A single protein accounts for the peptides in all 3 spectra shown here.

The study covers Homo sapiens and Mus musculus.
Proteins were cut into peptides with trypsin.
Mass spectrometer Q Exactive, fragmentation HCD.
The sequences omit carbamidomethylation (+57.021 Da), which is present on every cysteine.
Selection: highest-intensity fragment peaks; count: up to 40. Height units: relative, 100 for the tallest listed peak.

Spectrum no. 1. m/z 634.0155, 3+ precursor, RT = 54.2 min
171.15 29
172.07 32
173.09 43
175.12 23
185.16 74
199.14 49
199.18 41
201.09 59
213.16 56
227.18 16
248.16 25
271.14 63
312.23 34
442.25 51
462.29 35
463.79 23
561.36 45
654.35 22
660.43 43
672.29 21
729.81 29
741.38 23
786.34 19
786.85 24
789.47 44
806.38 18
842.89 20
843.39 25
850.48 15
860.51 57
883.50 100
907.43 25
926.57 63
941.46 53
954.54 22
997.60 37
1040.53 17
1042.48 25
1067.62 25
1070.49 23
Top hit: AESPVKEEAVAEVVTITK [0.99]
Fragment annotation:
173.09  a2
201.09  b2
248.16  y2
462.29  y4
561.36  y5
654.35  int PVKEEA
660.43  y6
741.38  b7
789.47  y7
850.48  y16++
860.51  y8
941.46  b9
1040.53  b10

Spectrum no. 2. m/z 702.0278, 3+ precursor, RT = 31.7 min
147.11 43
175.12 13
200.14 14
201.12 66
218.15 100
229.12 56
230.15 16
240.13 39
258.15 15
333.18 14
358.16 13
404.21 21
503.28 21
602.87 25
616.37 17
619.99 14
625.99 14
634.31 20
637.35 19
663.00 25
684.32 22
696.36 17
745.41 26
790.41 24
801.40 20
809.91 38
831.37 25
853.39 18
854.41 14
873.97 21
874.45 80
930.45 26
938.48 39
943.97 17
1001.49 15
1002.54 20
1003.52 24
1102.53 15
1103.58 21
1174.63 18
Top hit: VEEKSEEVATKEELVADAK [0.99]
Fragment annotation:
147.11  y1
200.14  y2-H2O
201.12  a2
218.15  y2
229.12  b2
230.15  int TK
240.13  int EK-H2O
258.15  int EK
333.18  y3
358.16  b3
404.21  y4
503.28  y5
616.37  y6
625.99  y17+++
637.35  y12++
684.32  b6-H2O
745.41  y7
801.40  b14++
809.91  y15++
831.37  b7
873.97  y16++
874.45  y8
930.45  b8
938.48  y17++
943.97  b17++
1001.49  b9
1002.54  y9
1102.53  b10
1103.58  y10
1174.63  y11

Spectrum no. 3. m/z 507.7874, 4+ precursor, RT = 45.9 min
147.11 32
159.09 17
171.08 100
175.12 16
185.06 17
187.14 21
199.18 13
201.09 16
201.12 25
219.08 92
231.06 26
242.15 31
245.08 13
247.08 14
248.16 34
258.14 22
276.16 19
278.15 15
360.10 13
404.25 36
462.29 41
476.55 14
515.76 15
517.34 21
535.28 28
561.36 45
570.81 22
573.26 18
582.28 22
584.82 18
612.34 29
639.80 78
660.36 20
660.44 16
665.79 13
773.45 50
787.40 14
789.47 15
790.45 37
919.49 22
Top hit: KAESPVKEEAVAEVVTITK [0.99]
Fragment annotation:
147.11  y1
242.15  int AVA
248.16  y2
462.29  y4
535.28  b10++
561.36  y5
584.82  b11++
612.34  b6
789.47  y7

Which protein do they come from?
Neurofilament medium polypeptide (NEFM, P07197, Homo sapiens).

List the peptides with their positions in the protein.
VEEKSEEVATKEELVADAK (588-606), KAESPVKEEAVAEVVTITK (733-751), AESPVKEEAVAEVVTITK (734-751).

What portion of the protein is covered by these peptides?
The peptides include 38 of the 916 residues of the protein (4%).